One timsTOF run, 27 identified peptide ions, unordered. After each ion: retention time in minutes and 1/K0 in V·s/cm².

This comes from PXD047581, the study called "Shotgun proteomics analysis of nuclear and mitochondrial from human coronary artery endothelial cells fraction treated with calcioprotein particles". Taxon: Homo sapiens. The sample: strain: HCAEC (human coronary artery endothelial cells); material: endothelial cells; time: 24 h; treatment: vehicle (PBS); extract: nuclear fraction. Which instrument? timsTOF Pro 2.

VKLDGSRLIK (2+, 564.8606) RT 12.8 min; 1/K0 = 0.925
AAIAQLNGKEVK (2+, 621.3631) RT 11.5 min; 1/K0 = 0.959
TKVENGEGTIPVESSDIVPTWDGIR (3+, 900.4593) RT 40.3 min; 1/K0 = 0.933
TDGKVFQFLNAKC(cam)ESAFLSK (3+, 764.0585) RT 36.7 min; 1/K0 = 0.983
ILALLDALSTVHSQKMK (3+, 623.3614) RT 39.9 min; 1/K0 = 0.894
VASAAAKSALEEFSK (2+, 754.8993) RT 20.9 min; 1/K0 = 1.054
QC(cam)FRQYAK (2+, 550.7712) RT 7.8 min; 1/K0 = 0.889
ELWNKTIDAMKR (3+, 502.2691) RT 20.8 min; 1/K0 = 0.787
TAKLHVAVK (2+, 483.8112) RT 7.7 min; 1/K0 = 0.859
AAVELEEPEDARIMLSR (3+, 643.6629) RT 33.0 min; 1/K0 = 0.914
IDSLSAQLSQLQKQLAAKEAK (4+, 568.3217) RT 38.3 min; 1/K0 = 0.851
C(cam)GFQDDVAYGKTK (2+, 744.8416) RT 13.8 min; 1/K0 = 1.022
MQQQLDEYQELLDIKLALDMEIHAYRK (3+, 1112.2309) RT 48.7 min; 1/K0 = 1.219
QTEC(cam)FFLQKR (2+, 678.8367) RT 17.8 min; 1/K0 = 0.981
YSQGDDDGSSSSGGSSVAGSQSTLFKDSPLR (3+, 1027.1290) RT 28.9 min; 1/K0 = 1.037
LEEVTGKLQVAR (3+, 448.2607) RT 16.8 min; 1/K0 = 0.794
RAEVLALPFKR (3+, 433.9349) RT 22.3 min; 1/K0 = 0.770
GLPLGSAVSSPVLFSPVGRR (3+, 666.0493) RT 42.1 min; 1/K0 = 0.939
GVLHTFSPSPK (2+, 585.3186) RT 14.6 min; 1/K0 = 0.916
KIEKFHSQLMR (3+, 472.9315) RT 9.1 min; 1/K0 = 0.805
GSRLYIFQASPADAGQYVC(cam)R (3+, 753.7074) RT 34.0 min; 1/K0 = 0.905
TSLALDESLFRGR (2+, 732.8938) RT 31.7 min; 1/K0 = 1.037
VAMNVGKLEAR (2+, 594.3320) RT 15.0 min; 1/K0 = 0.952
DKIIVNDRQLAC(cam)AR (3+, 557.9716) RT 14.4 min; 1/K0 = 0.834
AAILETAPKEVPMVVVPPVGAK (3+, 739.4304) RT 41.9 min; 1/K0 = 1.004
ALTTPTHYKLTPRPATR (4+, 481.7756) RT 13.1 min; 1/K0 = 0.832
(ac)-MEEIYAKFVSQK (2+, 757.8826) RT 45.3 min; 1/K0 = 1.087